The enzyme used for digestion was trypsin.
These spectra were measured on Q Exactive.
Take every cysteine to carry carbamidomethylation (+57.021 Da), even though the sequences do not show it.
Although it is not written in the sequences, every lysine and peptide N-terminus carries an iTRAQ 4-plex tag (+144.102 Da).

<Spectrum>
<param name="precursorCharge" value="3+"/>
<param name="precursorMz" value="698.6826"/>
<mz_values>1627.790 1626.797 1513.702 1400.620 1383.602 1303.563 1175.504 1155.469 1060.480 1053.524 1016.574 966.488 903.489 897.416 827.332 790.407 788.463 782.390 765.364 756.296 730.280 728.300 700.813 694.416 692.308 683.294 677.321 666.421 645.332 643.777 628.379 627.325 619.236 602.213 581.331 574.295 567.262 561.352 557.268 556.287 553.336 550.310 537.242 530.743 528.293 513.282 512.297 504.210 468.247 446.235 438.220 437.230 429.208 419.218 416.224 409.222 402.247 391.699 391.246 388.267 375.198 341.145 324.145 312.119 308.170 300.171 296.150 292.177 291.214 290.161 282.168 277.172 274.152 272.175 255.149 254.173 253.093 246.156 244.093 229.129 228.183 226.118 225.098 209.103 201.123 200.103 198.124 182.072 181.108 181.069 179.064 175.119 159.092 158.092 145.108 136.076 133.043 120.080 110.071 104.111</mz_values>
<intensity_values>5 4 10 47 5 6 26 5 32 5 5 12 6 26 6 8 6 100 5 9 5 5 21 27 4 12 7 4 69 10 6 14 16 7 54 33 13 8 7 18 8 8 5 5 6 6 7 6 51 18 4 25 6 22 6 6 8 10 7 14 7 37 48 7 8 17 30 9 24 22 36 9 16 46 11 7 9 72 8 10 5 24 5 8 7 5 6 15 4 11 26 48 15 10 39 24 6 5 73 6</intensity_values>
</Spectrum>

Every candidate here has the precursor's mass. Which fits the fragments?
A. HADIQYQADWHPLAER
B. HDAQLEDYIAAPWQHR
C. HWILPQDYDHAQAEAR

(C)

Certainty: very high, 99%
Peak annotations:
110.071 → immonium H
136.076 → immonium Y
145.108 → whole tag
158.092 → y1-NH3
159.092 → immonium W
175.119 → y1
181.108 → internal HA-CO
198.124 → internal PQ-CO
200.103 → internal AQ
209.103 → internal HA
225.098 → internal DH-CO
226.118 → internal PQ
229.129 → y2-NH3
244.093 → internal QD
246.156 → y2
253.093 → internal DH
254.173 → a1
272.175 → internal WI-CO
282.168 → b1
300.171 → internal WI
341.145 → internal PQD
375.198 → y3
391.699 → y7^2
429.208 → y4-NH3
446.235 → y4
468.247 → b2
504.210 → internal PQDY
530.743 → y9^2
553.336 → a3
556.287 → y5-H2O
557.268 → y5-NH3
574.295 → y5
581.331 → b3
619.236 → internal PQDYD
627.325 → y6-H2O
643.777 → y11-NH3^2
645.332 → y6
666.421 → a4
694.416 → b4
700.813 → y12^2
756.296 → internal PQDYDH
765.364 → y7-NH3
782.390 → y7
897.416 → y8
1060.480 → y9
1175.504 → y10
1303.563 → y11
1383.602 → y12-NH3
1400.620 → y12
1513.702 → y13
1626.797 → y14
1627.790 → y14 13C